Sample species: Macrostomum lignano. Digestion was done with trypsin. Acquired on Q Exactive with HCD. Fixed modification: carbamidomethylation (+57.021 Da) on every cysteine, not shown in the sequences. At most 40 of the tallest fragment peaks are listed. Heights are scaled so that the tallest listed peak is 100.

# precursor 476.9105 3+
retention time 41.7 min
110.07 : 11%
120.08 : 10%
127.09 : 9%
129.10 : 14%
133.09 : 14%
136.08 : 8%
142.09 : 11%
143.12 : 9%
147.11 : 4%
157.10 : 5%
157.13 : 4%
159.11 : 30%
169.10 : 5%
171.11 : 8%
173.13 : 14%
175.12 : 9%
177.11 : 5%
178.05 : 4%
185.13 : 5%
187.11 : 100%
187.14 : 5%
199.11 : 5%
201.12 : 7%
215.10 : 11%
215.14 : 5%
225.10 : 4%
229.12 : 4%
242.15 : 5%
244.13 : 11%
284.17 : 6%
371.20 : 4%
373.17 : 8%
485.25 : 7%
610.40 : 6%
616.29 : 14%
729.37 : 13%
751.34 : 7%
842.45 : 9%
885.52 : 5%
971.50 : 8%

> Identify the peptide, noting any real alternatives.
1. DVSGVELLMNSHK, probability 0.99

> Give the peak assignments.
a2+ 187.11, y1-H2O+ 129.10, y5+ 616.29, y6+ 729.37, b2+ 215.10, H immonium 110.07, int VSG 244.13, y7+ 842.45, int SGVE 373.17, y8+ 971.50, y4+ 485.25, int VE-CO 201.12, y2+ 284.17, int GV 157.10, y3+ 371.20, int VE 229.12, int SH 225.10, y1+ 147.11

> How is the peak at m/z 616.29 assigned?
That peak, m/z 616.29, is y5+: the last 5 residues (MNSHK), charge 1+.

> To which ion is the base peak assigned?
m/z 187.11 corresponds to a2+, i.e. the first 2 residues (DV), charge 1+, minus CO.

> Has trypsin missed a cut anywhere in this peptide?
Missed sites: 0.

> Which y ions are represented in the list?
y1, y2, y3, y4, y5, y6, y7 and y8.